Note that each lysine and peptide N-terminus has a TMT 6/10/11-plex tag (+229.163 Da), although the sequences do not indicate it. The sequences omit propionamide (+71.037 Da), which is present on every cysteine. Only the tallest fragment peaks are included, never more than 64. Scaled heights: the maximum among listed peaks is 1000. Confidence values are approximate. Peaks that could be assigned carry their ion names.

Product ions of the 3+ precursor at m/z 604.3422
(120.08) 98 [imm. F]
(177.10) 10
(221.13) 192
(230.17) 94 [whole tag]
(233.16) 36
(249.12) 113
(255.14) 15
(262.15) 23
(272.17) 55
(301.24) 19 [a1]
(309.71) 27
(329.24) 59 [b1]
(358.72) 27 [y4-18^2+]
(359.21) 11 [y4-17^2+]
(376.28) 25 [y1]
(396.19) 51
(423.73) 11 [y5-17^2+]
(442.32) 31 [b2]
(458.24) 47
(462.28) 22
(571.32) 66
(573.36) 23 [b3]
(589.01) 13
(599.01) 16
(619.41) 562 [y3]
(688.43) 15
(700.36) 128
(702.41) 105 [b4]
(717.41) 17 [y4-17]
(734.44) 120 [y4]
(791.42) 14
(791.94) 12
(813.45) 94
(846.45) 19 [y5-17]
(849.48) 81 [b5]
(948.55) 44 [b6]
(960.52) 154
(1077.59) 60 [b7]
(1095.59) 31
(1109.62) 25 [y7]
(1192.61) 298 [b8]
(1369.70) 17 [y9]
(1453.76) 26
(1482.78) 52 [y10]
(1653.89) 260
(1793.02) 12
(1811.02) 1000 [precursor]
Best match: VLMEFVEN(+0.98)SRK [0.99]
Mods: deamidation on N8; Calculated monoisotopic mass: 1810.0065 Da; Precursor error: -0.9 ppm; Share of listed intensity explained: 66%; Backbone bonds with an ion: 9 of 10; From protein: Choline transporter-like protein 1 (Slc44a1, Q6X893); Location: 620-630; Organism: Mus musculus; Precursor neutral mass: 1810.005 Da; Residues the ladder does not order: S9-R10

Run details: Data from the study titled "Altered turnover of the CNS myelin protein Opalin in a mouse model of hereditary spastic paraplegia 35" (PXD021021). Biological source: Mus musculus. Conditions of this sample: material: brain myelin; mixed conditions: wild type and FA2H knockout at 6, 13 and 17 months. The proteins were cleaved with trypsin. Data acquired on LTQ Orbitrap Velos. Peaks come from MaxQuant's processed lists, in which most multiply charged fragments are given as 1+.